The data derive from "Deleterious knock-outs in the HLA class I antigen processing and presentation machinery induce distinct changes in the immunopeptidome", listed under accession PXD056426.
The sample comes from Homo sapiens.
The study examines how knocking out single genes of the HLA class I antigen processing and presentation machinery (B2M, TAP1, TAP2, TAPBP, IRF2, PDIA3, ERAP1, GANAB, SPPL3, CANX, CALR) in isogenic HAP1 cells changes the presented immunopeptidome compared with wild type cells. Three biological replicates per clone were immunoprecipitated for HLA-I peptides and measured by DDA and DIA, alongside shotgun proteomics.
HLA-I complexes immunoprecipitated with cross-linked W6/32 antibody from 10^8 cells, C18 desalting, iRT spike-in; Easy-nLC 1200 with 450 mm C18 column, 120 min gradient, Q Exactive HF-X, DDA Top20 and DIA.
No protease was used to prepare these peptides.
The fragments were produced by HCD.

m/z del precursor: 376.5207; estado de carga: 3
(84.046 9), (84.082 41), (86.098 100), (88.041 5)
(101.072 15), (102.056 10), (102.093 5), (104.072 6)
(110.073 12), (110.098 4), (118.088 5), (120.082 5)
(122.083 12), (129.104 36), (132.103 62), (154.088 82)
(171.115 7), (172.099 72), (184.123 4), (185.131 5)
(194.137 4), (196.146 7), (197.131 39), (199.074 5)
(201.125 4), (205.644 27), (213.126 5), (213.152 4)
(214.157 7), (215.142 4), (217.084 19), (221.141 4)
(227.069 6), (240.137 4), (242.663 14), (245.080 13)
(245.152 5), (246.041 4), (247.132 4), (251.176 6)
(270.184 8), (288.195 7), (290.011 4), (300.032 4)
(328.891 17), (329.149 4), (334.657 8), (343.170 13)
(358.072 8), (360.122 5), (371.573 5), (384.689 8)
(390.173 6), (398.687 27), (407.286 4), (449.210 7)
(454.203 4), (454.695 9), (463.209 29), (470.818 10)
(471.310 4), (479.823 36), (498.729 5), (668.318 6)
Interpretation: KEDASHQEAL
P(correct): 90%
Modifications: none
Formula: C46H74N14O19
Calculated mass: 1126.5255 Da
Share of listed intensity explained: 39%
Bond coverage: 4 of 9
Precursor neutral mass: 1126.540 Da
Marked peaks: 84.05 -> immonium E-18, 84.08 -> immonium K-17, 86.10 -> immonium L/I, 88.04 -> immonium D, 101.07 -> immonium Q, 102.06 -> immonium E, 110.07 -> immonium H, 132.10 -> y1, 185.13 -> y2-18, 240.14 -> b2-18, 329.15 -> internal-QEA, 334.66 -> b6^2+, 390.17 -> b7-17^2+, 398.69 -> b7^2+, 454.20 -> b8-18^2+, 454.70 -> b8-17^2+, 463.21 -> b8^2+, 498.73 -> b9^2+